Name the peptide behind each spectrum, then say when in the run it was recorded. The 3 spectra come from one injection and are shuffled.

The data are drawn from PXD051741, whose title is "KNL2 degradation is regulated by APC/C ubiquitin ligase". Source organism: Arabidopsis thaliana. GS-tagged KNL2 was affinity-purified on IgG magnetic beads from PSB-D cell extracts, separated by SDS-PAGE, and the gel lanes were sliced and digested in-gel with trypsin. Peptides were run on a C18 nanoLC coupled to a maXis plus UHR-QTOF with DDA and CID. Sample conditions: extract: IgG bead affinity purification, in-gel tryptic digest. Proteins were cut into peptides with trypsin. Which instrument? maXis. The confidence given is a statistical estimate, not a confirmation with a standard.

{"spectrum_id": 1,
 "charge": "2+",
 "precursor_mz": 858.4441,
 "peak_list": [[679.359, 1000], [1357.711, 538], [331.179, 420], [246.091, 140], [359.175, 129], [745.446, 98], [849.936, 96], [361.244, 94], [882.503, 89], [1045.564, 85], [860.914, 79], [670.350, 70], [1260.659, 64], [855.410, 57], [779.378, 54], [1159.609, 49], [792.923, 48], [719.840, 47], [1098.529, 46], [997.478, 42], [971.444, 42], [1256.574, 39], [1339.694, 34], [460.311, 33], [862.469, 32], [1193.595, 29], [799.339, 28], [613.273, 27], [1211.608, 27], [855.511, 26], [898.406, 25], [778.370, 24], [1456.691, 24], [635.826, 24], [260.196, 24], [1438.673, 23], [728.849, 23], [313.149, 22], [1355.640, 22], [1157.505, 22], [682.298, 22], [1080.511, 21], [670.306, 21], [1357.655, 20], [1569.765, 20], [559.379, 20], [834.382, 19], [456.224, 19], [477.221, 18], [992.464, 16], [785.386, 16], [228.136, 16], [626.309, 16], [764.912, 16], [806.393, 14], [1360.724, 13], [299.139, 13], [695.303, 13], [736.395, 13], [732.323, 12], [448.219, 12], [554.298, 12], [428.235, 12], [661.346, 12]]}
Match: MGGIPTNYHGEVVTIK (99%)
Fragment annotation: 260.196 (y2), 361.244 (y3), 460.311 (y4), 559.379 (y5), 745.446 (y7), 882.503 (y8), 1045.564 (y9), 1159.609 (y10), 1260.659 (y11), 1357.711 (y12), 679.359 (y12^2+), 792.923 (y15^2+), 246.091 (b3), 359.175 (b4), 456.224 (b5), 834.382 (b8), 971.444 (b9), 1157.505 (b11), 1256.574 (b12), 1355.640 (b13), 1456.691 (b14), 728.849 (b14^2+), 1569.765 (b15), 785.386 (b15^2+), 1339.694 (y12-H2O), 670.350 (y12-H2O^2+), 477.221 (b9-H2O^2+), 1438.673 (b14-H2O), 719.840 (b14-H2O^2+), 331.179 (a4), 428.235 (a5), 849.936 (parent-NH3^2+), 228.136 (internal-GGI), 313.149 (internal-PTN), 613.273 (internal-PTNYH)
RT (min): 36.4

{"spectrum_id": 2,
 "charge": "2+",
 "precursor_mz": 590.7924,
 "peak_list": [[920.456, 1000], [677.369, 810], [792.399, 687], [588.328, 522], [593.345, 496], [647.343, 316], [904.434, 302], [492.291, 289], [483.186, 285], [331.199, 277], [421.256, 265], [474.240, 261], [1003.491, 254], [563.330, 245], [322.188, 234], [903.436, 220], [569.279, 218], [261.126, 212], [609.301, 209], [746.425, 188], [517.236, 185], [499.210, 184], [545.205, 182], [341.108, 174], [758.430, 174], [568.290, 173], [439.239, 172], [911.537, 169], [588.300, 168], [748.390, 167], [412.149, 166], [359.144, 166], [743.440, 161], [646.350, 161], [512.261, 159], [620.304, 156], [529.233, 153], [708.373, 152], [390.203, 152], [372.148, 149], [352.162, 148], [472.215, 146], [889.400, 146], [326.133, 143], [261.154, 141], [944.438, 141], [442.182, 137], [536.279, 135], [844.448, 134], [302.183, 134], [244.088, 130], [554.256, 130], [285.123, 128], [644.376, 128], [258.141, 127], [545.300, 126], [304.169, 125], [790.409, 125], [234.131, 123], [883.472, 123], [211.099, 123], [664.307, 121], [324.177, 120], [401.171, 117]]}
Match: IM(+15.99)QN(+0.98)NAAVFR (98%)
Fragment annotation: 322.188 (y2), 421.256 (y3), 492.291 (y4), 563.330 (y5), 677.369 (y6), 792.399 (y7), 920.456 (y8), 261.126 (b2), 903.436 (y8-NH3), 1003.491 (y9-CH4SO), 554.256 (b5-CH4SO), 372.148 (internal-N(+0.98)NAA)
RT (min): 27.3

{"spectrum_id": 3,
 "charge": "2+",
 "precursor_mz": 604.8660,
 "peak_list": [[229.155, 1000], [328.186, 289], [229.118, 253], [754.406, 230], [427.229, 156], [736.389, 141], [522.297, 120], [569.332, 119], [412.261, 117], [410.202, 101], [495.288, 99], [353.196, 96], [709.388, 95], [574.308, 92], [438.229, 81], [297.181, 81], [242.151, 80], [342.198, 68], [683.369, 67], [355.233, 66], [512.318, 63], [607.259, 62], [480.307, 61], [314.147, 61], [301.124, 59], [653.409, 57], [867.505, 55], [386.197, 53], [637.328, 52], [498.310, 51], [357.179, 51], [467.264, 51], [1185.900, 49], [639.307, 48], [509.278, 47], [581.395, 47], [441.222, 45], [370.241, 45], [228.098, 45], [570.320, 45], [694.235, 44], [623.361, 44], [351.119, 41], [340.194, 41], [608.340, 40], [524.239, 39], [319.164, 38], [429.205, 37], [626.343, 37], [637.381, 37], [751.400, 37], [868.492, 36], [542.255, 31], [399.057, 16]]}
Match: DLVLGQGALIPL (99%)
Fragment annotation: 229.155 (y2), 229.118 (b2), 328.186 (b3), 626.343 (b6), 683.369 (b7), 754.406 (b8), 867.505 (b9), 608.340 (b6-H2O), 736.389 (b8-H2O), 242.151 (internal-GAL), 314.147 (internal-GQGA), 355.233 (internal-GALI)
RT (min): 83.3